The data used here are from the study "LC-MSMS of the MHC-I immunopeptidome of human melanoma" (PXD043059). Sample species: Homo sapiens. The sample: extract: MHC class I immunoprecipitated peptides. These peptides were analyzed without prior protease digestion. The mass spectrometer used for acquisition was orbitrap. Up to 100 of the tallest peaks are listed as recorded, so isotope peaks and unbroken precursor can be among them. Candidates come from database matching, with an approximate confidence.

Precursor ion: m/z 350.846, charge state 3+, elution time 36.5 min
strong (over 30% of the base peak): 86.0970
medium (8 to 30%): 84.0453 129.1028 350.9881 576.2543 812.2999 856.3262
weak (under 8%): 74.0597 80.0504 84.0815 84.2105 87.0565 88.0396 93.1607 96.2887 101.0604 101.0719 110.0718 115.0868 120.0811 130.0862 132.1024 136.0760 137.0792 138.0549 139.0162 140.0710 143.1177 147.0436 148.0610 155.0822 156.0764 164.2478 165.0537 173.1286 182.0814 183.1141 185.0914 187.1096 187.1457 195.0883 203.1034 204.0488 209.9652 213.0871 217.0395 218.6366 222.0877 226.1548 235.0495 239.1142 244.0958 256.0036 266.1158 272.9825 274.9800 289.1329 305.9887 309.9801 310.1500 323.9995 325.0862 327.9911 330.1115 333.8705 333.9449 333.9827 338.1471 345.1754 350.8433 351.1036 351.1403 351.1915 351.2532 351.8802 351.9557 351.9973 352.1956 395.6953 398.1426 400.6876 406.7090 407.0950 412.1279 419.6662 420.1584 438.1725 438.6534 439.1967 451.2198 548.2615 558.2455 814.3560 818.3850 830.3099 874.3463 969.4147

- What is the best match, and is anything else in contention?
  THAEHIETI
Probability: 99%
Also possible: none in contention

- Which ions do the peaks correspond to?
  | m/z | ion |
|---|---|
| 86.0970 | imm(L/I) |
| 576.2543 | b5 |
| 84.0453 | imm(E-H2O) |
| 110.0718 | imm(H) |
| 132.1024 | y1 |
| 239.1142 | b2 |
| 818.3850 | b7 |
| 74.0597 | a1 |
| 338.1471 | internal HAE |
| 548.2615 | a5 |
| 439.1967 | b4 |
| 345.1754 | b6^2+ |
| 451.2198 | b8-H2O^2+ |
| 558.2455 | b5-H2O |
| 400.6876 | b7-H2O^2+ |
| 310.1500 | b3 |
| 406.7090 | y7^2+ |

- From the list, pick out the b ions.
  b2, b3, b4, b5, b6 and b7.

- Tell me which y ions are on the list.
  y1 and y7.

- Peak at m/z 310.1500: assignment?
  At m/z 310.1500 the ion is b3, which denotes the first 3 residues (THA), charge 1+.

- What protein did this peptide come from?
  DNA topoisomerase 3-alpha (TOP3A, Q13472), residues 537 to 545.